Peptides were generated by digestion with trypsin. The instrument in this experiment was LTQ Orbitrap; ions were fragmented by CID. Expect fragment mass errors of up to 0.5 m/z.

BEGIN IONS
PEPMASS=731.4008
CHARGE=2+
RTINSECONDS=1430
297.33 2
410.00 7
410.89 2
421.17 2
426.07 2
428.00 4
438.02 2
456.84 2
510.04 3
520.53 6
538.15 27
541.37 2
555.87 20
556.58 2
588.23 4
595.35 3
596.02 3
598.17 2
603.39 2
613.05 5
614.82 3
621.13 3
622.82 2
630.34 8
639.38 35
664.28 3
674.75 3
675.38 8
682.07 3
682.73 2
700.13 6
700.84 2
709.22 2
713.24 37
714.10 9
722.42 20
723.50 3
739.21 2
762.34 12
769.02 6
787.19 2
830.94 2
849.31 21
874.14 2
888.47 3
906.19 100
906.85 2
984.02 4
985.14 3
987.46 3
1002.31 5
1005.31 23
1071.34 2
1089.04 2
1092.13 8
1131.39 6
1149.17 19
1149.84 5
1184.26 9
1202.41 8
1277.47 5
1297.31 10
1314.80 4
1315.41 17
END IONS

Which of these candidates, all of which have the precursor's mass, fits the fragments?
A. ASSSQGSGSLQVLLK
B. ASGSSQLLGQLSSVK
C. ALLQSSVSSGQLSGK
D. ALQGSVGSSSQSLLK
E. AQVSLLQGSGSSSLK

D
The b and y ion matches total 4 for A, 1 for B, 4 for C, 20 for D and 4 for E.

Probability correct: 99%
Interpreted peaks: 906.19 y9; 639.38 y13^2; 538.15 b6-H2O; 1005.31 y10; 849.31 y8; 555.87 b6; 722.42 precursor-H2O^2; 1149.17 y12; 1315.41 b14; 762.34 y7; 1297.31 b14-H2O; 1184.26 b13-H2O; 630.34 y13-H2O^2; 1202.41 b13; 675.38 y6; 700.13 b8; 1131.39 y12-H2O; 1002.31 b11; 1277.47 y13; 613.05 b7; 588.23 y5; 682.07 b8-H2O; 987.46 y10-H2O; 596.02 b7-NH3; 456.84 b5; 787.19 b9; 874.14 b10; 1071.34 b12-H2O